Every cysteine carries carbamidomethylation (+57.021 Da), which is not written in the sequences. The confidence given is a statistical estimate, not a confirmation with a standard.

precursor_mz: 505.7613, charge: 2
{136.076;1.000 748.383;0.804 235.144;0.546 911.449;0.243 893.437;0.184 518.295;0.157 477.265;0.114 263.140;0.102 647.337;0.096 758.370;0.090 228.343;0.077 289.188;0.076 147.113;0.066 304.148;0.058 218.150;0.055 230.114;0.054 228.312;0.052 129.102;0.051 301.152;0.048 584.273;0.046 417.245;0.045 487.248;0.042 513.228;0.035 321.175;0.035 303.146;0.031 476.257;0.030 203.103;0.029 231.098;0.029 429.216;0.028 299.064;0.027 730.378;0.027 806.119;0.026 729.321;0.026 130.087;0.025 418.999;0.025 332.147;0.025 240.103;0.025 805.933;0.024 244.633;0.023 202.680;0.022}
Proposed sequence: VYTETQAAK
ID confidence: confident, 99%
Molecular formula: C44H71N11O16 | Precursor mass error: +0.0 ppm | Matched intensity: 81% | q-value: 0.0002 | Taxon: Kingella kingae | Order taken from the database: none
Peak annotations:
y1 147.113
y2 218.150
y3 289.188
y4 417.245
y5 518.295
y6 647.337
y7 748.383
y8 911.449
b2 263.140
y1-H2O 129.102
y1-NH3 130.087
y7-H2O 730.378
y8-H2O 893.437
a2 235.144
internal TE-CO 203.103
internal TQ 230.114
internal TE 231.098
internal TQA 301.152
internal TET 332.147
immonium Y 136.076

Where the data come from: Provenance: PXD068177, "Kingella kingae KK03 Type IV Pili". The sample analysed here came from Kingella kingae PYKK081. Sample details: strain: KK03; genotype: wild type; material: purified type IV pili; medium: chocolate agar. Protease: trypsin. Mass spectrometer: Orbitrap Exploris 480.